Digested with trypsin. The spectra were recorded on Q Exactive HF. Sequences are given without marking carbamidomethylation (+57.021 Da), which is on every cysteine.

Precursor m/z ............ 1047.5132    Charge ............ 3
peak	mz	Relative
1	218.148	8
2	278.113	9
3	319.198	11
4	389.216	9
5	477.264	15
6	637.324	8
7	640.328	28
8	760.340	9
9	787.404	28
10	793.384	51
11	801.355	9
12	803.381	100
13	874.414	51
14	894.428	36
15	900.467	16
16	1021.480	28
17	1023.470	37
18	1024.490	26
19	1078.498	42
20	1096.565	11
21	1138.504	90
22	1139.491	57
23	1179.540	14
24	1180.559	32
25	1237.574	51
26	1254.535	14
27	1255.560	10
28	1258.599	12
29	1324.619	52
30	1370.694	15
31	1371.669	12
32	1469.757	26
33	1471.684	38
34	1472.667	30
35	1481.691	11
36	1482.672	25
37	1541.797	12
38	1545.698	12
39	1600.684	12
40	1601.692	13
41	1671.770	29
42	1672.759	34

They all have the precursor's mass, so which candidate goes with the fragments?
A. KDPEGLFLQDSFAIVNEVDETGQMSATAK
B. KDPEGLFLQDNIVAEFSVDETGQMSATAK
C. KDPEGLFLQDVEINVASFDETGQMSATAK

B, KDPEGLFLQDNIVAEFSVDETGQMSATAK. Matched fragment ions of the b and y series: 11 for A, 17 for B and 11 for C.

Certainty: 99%
Matched peaks:
| m/z | ion |
|---|---|
| 1138.504 | y11 |
| 1324.619 | y13 |
| 793.384 | y8 |
| 1237.574 | y12 |
| 1471.684 | y14 |
| 1023.470 | y10 |
| 894.428 | y9 |
| 1672.759 | y16 isotope |
| 1671.770 | y16 |
| 640.328 | b6 |
| 787.404 | b7 |
| 1469.757 | b13 |
| 900.467 | b8 |
| 1370.694 | b12 |
| 477.264 | y5 |
| 1601.692 | y15 isotope |
| 1258.599 | b23-NH3++ |
| 1600.684 | y15 |
| 319.198 | y3 |
| 389.216 | FLQ internal |
| 218.148 | y2 |